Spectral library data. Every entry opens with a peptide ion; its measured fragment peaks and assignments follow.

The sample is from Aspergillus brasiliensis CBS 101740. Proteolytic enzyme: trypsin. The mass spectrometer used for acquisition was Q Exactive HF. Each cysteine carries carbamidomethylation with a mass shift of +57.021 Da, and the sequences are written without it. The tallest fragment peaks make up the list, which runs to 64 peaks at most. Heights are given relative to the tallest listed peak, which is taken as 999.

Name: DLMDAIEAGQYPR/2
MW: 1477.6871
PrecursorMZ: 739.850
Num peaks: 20
107.751 256
115.563 157
117.772 155
120.081 294
129.102 221
136.075 269 imm Y
171.114 210
184.259 174
194.345 167
201.123 609 a2
207.116 198
229.118 311 b2
302.567 284
319.755 179
620.315 321 y5
691.348 465 y6
820.395 999 y7
933.478 312 y8
1004.516 373 y9
1119.533 679 y10
Probability correct: 0.99

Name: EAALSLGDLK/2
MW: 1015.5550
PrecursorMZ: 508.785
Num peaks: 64
72.081 60
72.472 22
84.045 47 imm E-H2O
84.081 62 imm K-NH3
86.097 999 imm L/I
86.253 23
101.071 25
102.055 97 a1
118.061 23
120.081 70
129.102 192 y1-H2O
130.065 26
130.086 54 y1-NH3
147.112 151 y1
155.081 166
157.133 125 int(AL-CO)
171.113 23 int(LG)
173.092 329 a2
173.128 79 int(LS-CO)
175.119 56
183.077 124 b2-H2O
183.113 47 int(LS-H2O)
185.128 47 int(AL)
187.144 162
201.087 208 b2
201.122 120 int(LS)
215.138 35
226.117 103
235.117 32
242.186 36 y2-H2O
253.098 37
254.114 109 b3-H2O
254.143 26
260.196 357 y2
272.123 110 b3
272.160 65 int(ALS)
278.113 22
286.139 80 int(LGD)
337.882 38
339.200 74
347.105 40
352.168 35
371.229 28 int(LSLG)
373.174 156 int(SLGD)
373.223 40 y7^2
375.223 45 y3
432.245 251 y4
454.229 30 b5-H2O
458.263 36
468.250 22
486.254 63
494.177 25
531.018 26
539.277 30
545.328 223 y5
614.346 44 y6-H2O
632.361 806 y6
644.372 28
745.441 191 y7
753.490 25
800.451 83
801.464 46
816.474 160 y8
887.507 26 y9
Probability correct: 0.99

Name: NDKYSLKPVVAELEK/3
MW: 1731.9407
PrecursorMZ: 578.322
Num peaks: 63
120.081 154
121.632 29
129.102 999 y1-H2O
130.086 109 y1-NH3
133.557 31
136.076 54 imm Y
145.098 36
147.113 168 y1
167.055 31
169.133 283 int(PV-CO)
173.093 62
176.107 45
184.072 57
185.055 39
187.144 39
197.128 219 int(PV)
215.138 50 int(EL-CO)
221.128 49
226.119 74
230.077 55 b2
239.094 46
240.133 32
243.134 54 int(EL)
258.145 84 y2-H2O
276.155 74 y2
296.194 41 int(PVV)
299.062 54
300.156 42 int(VAE)
314.171 30 int(AEL)
323.134 43
341.143 59 b3-NH3
355.069 100
356.070 119
357.067 41
358.173 65 b3
367.235 36 int(PVVA)
389.240 107 y3
413.238 44 int(VAEL)
442.705 26
442.759 240 y8^2
454.240 31
496.276 89 int(PVVAE)
503.223 74 b4-H2O
504.207 53 b4-NH3
518.285 34 y4
521.236 66 b4
589.324 200 y5
608.267 50 b5
609.366 43
688.389 391 y6
692.345 32
693.354 86 a6
703.334 36 b6-H2O
704.345 48
721.349 82 b6
738.389 58
770.331 54
787.453 164 y7
793.388 65
809.936 39
849.443 43 b7
884.506 490 y8
906.467 47
Probability correct: 0.99

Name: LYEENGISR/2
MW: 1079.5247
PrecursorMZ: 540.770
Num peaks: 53
84.081 168
86.097 717 imm L/I
101.596 41
107.736 49
110.072 81
112.086 59 imm R-NH3
120.081 42
121.627 48
129.102 941
135.054 41
136.064 74
136.076 999 imm Y
162.101 43
173.128 104 int(IS-CO)
175.118 231 y1
201.122 51 int(IS)
201.774 45
214.606 47
226.118 101
231.097 43
244.129 56
248.695 42
249.159 787 a2
262.150 131 y2
265.117 80 int(YE-CO)
276.268 50
277.154 203 b2
281.236 45
293.114 71 int(YE)
321.156 49
323.134 81
341.143 86
343.199 43
347.527 42
409.219 76
412.146 55
425.759 71
432.255 108 y4
440.214 108
458.221 154
483.276 63
510.265 248
546.296 197 y5
577.259 58
623.351 672
631.322 74
675.341 338 y6
698.340 48
722.418 437
786.373 113 y7-H2O
787.357 78 y7-NH3
804.382 747 y7
967.438 236 y8
Probability correct: 0.99